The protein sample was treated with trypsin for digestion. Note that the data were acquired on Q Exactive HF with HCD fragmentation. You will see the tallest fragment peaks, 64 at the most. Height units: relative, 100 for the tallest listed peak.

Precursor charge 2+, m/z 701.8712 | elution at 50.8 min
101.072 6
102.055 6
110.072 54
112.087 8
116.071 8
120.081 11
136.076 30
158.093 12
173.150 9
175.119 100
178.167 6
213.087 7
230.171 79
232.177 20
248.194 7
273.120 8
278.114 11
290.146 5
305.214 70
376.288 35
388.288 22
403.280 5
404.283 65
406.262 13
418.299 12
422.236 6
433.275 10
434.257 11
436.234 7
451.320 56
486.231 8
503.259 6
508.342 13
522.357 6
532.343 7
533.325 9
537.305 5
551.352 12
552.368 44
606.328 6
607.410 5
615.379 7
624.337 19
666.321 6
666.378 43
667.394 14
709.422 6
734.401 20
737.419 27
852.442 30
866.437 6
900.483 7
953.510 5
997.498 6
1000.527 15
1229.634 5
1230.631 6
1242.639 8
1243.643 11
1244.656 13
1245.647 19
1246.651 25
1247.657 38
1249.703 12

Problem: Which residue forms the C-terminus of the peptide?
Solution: The residue is arginine (R).

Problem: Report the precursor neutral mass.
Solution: Computed: 1401.728 Da. Method: (m/z − 1.00728) × 2.

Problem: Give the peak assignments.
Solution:
175.119	y1 +R
290.146	y2 +D
503.259	y4 +NV
666.321	y5 +Y
866.437	y7 +SI
406.262	b1 +[TMTpro]-T
537.305	b2 +M
624.337	b3 +S
737.419	b4 +I
900.483	b5 +Y
158.093	y1-NH3
273.120	y2-NH3
486.231	y4-NH3
606.328	b3-H2O
997.498	b6-NH3
709.422	a4
112.087	imm R-NH3
136.076	imm Y
305.214	intact tag

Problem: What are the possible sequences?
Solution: [TMTpro]-TMSIYNVDR (prob. 0.99)

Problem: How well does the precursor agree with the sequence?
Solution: Expected m/z 701.8696; deviation +2.2 ppm.